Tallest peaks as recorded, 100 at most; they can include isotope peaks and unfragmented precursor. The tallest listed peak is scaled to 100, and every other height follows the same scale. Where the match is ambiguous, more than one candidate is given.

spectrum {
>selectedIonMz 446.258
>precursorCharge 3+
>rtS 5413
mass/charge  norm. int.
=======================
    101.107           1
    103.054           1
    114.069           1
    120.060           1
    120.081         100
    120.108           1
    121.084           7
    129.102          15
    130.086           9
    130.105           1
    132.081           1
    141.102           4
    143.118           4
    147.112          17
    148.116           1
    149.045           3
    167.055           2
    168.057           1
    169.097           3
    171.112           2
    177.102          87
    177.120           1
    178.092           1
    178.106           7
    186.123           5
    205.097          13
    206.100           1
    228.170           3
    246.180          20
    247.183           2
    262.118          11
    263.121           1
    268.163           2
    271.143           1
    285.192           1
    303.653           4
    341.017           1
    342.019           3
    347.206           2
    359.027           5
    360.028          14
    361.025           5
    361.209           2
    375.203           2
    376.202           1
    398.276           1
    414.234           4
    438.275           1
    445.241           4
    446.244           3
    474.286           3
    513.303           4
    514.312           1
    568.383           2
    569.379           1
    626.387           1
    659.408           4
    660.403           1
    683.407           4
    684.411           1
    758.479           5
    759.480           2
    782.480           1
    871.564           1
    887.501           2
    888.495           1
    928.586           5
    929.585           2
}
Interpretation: GFGFGLVK(+57.02)LDVK
Match confidence: good, 90%
Calculated mass: 1335.7551 Da
Explained intensity: 80%
Source protein: Non-selective voltage-gated ion channel VDAC2 (VDAC2, P45880)
Residues the ladder does not order: G1-F2
Fragment assignments: 147.112 [y1]; 246.180 [y2]; 361.209 [y3]; 474.286 [y4]; 659.408 [y5]; 758.479 [y6]; 871.564 [y7]; 928.586 [y8]; 205.097 [b2]; 262.118 [b3]; 129.102 [y1-H2O]; 130.086 [y1-NH3]; 228.170 [y2-H2O]; 177.102 [a2]; 143.118 [int. GL-CO]; 171.112 [int. GL]; 285.192 [int. VK(+57.02)]; 375.203 [int. GFGL]; 398.276 [int. LVK(+57.02)]; 414.234 [int. K(+57.02)LD]; 513.303 [int. VK(+57.02)LD]; 101.107 [imm. K]; 120.081 [imm. F]; 121.084 [imm. F 13C]; 130.105 [y1-H2O 13C]; 148.116 [y1 13C]; 178.106 [a2 13C]; 206.100 [b2 13C]; 247.183 [y2 13C]; 263.121 [b3 13C]; 759.480 [y6 13C]; 929.585 [y8 13C]

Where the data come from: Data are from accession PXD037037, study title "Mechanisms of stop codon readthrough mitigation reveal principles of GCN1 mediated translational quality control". The study covers Caenorhabditis elegans and Homo sapiens. The protease here was trypsin. Fragmentation by HCD; spectra measured on Q Exactive HF.